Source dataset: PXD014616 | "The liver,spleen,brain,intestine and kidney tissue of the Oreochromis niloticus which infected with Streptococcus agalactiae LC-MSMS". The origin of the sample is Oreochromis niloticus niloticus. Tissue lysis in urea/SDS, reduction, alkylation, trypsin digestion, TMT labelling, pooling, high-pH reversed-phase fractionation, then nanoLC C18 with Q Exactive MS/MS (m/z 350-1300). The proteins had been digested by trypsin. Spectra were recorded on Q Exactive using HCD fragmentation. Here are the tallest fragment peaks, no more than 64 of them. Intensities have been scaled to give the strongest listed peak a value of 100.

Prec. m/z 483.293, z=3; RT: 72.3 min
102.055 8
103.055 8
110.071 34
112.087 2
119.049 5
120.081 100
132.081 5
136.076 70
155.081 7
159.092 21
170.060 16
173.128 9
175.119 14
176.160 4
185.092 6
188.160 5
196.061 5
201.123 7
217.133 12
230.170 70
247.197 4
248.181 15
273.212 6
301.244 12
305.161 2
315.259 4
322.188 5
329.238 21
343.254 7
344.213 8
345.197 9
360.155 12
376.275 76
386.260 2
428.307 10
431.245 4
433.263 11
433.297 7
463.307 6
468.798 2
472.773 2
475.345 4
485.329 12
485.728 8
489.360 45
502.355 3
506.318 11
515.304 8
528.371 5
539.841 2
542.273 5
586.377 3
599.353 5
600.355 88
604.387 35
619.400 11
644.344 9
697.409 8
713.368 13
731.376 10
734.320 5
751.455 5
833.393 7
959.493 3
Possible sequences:
* (+229.16)-VVGDPFDLK(+229.16) 99%
Calculated mass: 1446.8488 Da; Explained intensity: 53%; Cleavages seen: 8 of 8; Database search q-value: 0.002; Protein match: aldehyde dehydrogenase (NAD(+)) (ALDH2, A0A669CQ46); Species: Oreochromis niloticus; Observed mass: 1446.857 Da
Fragment annotation: 376.275 y1 +K(+229.16), 489.360 y2 +L, 604.387 y3 +D, 751.455 y4 +F, 329.238 b1 +(+229.16)-V, 428.307 b2 +V, 485.329 b3 +G, 600.355 b4 +D, 697.409 b5 +P, 586.377 y3-H2O, 301.244 a1, 360.155 int DPF, 120.081 immonium F, 230.170 intact tag